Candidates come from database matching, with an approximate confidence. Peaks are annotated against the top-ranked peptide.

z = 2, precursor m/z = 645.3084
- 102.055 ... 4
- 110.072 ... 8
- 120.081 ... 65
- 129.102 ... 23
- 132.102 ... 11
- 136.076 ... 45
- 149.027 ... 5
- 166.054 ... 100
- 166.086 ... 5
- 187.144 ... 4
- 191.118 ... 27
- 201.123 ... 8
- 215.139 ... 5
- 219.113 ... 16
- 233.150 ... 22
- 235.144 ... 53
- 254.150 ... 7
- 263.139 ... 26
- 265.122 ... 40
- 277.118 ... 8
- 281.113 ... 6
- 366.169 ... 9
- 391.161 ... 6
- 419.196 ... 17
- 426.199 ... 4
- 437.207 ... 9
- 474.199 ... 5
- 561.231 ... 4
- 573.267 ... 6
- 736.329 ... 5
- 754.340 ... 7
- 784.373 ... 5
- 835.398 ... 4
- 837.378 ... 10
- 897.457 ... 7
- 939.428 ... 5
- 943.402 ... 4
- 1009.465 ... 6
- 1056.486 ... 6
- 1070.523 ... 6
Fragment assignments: 166.054 is y1 | 265.122 is y2 | 366.169 is y3 | 437.207 is y4 | 263.139 is b2 | 754.340 is b6 | 201.123 is y2-CH4SO | 419.196 is y4-H2O | 1009.465 is y9-H2O | 736.329 is b6-H2O | 835.398 is b7-H2O | 235.144 is a2 | 277.118 is int FE | 391.161 is int FEN | 102.055 is Imm-E | 120.081 is Imm-F | 136.076 is Imm-Y
Interpretation: YVFENTVATVM(ox)
Match probability: 0.99
Could also be: none
Mods: oxidation on M11
Monoisotopic mass: 1288.6009 Da
Intensity explained: 67%
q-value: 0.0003
Organism: Homo sapiens
Order taken from the database: Y1-V2, F3-T6

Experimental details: The study covers Homo sapiens and Human immunodeficiency virus 1. The sample: strain: CD4.221-C*12:02; material: B lymphoblastoid cells; treatment: HIV-1 NL4-3 PolV472A infection; genotype: virus Pol V472A mutant; time: 3 days post infection; extract: HLA class I peptides (W6/32 immunoprecipitation); fraction: even fraction pool. The peptides went into the measurement without being digested by a protease. MS used: Q Exactive HF.